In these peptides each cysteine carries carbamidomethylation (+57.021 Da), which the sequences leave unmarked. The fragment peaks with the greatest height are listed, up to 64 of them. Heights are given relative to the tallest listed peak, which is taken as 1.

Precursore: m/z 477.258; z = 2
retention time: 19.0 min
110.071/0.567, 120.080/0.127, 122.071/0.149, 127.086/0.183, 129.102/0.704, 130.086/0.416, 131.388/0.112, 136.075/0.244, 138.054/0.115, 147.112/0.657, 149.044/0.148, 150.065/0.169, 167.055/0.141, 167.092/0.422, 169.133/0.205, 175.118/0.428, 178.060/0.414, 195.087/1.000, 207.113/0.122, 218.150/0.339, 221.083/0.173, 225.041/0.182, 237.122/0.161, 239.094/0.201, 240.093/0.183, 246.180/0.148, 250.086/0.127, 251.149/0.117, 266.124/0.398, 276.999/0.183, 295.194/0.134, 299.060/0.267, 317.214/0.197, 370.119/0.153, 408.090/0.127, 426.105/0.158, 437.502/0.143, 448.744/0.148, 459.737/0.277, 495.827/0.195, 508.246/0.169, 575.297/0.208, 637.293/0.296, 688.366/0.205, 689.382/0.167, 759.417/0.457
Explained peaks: 195.087 b2, 129.102 y1-H2O, 147.112 y1, 110.071 H immonium, 759.417 y7, 167.092 a2, 130.086 y1-NH3, 266.124 b3, 218.150 y2, 637.293 b6, 575.297 y5, 317.214 y3, 508.246 b5, 448.744 y8++
Match: GHALEEVAK, probability 99%
Mods: none
Formula: C41H68N12O14
Share of listed intensity explained: 51%
Bonds covered: 8 of 8
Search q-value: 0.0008

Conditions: The protease used was trypsin. Instrument: Q Exactive HF-X.